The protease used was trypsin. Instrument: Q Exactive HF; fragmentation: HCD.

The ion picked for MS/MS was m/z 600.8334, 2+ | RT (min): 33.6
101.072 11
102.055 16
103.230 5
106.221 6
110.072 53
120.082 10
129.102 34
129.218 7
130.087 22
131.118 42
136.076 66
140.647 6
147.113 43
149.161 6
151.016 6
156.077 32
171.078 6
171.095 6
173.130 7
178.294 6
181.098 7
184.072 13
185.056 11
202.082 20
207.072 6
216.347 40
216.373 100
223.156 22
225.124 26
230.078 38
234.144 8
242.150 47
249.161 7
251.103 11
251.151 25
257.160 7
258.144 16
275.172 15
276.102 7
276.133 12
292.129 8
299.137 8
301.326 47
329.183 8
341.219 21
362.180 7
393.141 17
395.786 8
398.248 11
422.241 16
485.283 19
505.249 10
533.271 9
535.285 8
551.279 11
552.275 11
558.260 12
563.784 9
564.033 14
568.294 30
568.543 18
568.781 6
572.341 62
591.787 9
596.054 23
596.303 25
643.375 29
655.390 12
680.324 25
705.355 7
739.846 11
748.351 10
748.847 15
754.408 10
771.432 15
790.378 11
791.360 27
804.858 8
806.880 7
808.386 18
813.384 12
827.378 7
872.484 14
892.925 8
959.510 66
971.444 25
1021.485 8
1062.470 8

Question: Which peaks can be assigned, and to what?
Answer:
mz,ion
147.113,y1 +K
275.172,y2 +Q
572.341,y5 +PSL
643.375,y6 +A
771.432,y7 +Q
872.484,y8 +T
959.510,y9 +S
242.150,b2 +LQ
329.183,b3 +S
129.102,y1-H2O
130.087,y1-NH3
257.160,y2-H2O
258.144,y2-NH3
754.408,y7-NH3
535.285,y10-H2O++
225.124,b2-NH3
101.072,imm. Q

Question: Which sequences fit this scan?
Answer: LQSTQAPSLQK
Certainty: 99%
Probable co-eluting peptide: NDYQEEFQK (2+, m/z 600.76): b2 230.078, b3 393.141, y3 422.241, y4 551.279, y5 680.324, y6 808.386, y7 971.444